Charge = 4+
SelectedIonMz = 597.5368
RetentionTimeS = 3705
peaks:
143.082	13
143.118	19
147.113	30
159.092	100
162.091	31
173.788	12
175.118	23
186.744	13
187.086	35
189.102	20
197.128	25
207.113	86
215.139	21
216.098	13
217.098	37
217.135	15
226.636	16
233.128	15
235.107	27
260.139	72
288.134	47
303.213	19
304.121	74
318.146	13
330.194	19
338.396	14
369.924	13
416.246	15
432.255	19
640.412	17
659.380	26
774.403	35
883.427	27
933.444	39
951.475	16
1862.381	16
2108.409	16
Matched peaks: 147.113 = y1+ | 159.092 = Imm-W | 207.113 = a2+ | 216.098 = int(TN) | 217.098 = b2-H2O+ | 235.107 = b2+ | 260.139 = int(TW-CO) | 288.134 = int(TW) | 303.213 = y2+ | 318.146 = b3-H2O+ | 330.194 = y6++ | 432.255 = y3+ | 659.380 = y6+ | 774.403 = y7+ | 933.444 = y16++
Potential peptides:
1. FSTWTNSEFRDLEDGGLERK, 0.90
Modifications: none
Molecular formula: C104H155N29O36
Monoisotopic mass: 2386.1190 Da
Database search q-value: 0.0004
Species: Bos taurus
Observed mass: 2386.118 Da
Order not fixed by the main ion series: F1-S2, T3-W4, T5-E13, G15-L17

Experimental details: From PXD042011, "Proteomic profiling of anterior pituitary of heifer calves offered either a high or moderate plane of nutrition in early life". Sample species: Bos taurus. Experimental condition: material: anterior pituitary; time: 21 weeks of age. Digestion protease: trypsin. Fragmentation was carried out by HCD, with Q Exactive HF as the instrument.